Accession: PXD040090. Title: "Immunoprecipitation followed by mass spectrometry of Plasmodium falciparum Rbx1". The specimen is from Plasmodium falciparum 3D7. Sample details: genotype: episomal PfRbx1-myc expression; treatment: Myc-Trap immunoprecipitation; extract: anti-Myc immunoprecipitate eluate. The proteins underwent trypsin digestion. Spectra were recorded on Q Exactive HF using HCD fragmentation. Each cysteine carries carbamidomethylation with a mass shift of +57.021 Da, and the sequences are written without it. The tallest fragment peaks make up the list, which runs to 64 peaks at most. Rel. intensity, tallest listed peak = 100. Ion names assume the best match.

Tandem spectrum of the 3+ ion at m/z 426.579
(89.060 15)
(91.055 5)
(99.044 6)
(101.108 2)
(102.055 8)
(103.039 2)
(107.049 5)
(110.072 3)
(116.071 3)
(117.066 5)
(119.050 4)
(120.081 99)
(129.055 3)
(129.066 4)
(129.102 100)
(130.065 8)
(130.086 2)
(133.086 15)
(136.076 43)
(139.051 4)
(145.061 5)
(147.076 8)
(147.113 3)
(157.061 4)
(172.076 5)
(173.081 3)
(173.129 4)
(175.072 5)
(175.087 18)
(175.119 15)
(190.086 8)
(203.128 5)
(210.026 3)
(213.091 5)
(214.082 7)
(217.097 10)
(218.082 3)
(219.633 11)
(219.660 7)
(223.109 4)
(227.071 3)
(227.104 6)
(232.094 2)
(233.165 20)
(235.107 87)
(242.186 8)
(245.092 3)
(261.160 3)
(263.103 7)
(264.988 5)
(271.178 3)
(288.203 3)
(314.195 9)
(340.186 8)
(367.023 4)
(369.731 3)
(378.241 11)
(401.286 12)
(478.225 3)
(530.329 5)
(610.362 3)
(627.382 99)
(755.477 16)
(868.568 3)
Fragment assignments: {"175.12": "y1", "288.20": "y2", "401.29": "y3", "530.33": "y4", "627.38": "y5", "314.20": "y5++", "755.48": "y6", "378.24": "y6++", "868.57": "y7", "263.10": "b2", "271.18": "y2-NH3", "369.73": "y6-NH3++", "245.09": "b2-H2O", "235.11": "a2", "227.10": "int. PE", "233.17": "int. FL-CO", "242.19": "int. LK", "261.16": "int. FL", "340.19": "int. PEL", "101.11": "K immonium", "102.06": "E immonium", "120.08": "F immonium"}
Shortlist: {"DFFLKPELLR": "99%"}
Mods: none; Calculated monoisotopic mass: 1276.7180 Da; Intensity explained: 54%; Bonds covered: 8 of 9; Precursor neutral mass: 1276.715 Da; Order not shown by the fragments: D1-F2